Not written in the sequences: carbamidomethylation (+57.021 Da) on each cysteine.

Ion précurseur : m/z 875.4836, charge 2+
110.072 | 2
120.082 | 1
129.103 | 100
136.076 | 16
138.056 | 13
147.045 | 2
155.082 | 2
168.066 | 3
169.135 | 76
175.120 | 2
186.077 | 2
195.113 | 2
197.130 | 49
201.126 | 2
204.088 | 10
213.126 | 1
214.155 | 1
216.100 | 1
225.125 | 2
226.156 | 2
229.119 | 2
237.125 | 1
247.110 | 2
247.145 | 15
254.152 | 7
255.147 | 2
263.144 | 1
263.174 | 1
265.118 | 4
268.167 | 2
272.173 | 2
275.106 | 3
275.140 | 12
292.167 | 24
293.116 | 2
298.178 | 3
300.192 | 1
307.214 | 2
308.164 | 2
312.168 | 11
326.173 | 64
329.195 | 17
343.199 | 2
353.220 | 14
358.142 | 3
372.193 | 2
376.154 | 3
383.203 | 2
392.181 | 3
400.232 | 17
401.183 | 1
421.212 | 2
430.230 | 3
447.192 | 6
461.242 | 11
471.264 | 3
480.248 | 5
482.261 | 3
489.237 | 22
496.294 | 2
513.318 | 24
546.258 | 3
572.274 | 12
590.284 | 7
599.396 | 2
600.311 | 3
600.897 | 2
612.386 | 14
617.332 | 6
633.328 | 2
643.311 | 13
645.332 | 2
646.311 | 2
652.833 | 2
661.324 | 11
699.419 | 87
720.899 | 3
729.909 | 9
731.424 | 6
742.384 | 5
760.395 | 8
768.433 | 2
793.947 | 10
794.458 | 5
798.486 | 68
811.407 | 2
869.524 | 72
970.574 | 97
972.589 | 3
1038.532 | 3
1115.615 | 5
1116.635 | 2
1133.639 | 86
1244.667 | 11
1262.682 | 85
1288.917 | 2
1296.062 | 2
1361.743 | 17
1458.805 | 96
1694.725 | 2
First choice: YKPVEYTAVSVLAGPR
Certainty: firm
Formula: C81H128N20O23; Monoisotopic mass: 1748.9461 Da; Precursor mass error: +3.7 ppm; Bonds covered: 15 of 15; Species: Homo sapiens; Order taken from the database: none
Fragment ions: Y immonium = 136.076, internal GP = 155.082, internal PV-CO = 169.135, y1 = 175.120, internal PV = 197.130, internal VE-CO = 201.126, internal KP = 226.156, internal VE = 229.119, internal YT-CO = 237.125, internal YT-H2O = 247.110, y2-NH3 = 255.147, internal YT = 265.118, y2 = 272.173, internal EY-H2O = 275.106, b2-NH3 = 275.140, b2 = 292.167, internal EY = 293.116, internal SVL = 300.192, internal PVE-H2O = 308.164, y3-NH3 = 312.168, internal PVE = 326.173, y3 = 329.195, b3-NH3 = 372.193, y4-NH3 = 383.203, internal VEY = 392.181, y4 = 400.232, b4-NH3 = 471.264, internal PVEY = 489.237, y5-NH3 = 496.294, y5 = 513.318, internal PVEYT = 590.284, b5-NH3 = 600.311, y6 = 612.386, b5 = 617.332, internal PVEYTA = 661.324, y7 = 699.419, y14-H2O++ = 720.899, y14++ = 729.909, y15++ = 793.947, y8 = 798.486, y9 = 869.524, y10 = 970.574, y11 = 1133.639, y12-H2O = 1244.667, y12 = 1262.682, y13 = 1361.743, y14 = 1458.805

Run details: Organism of origin: Homo sapiens. Fragmentation was carried out by HCD.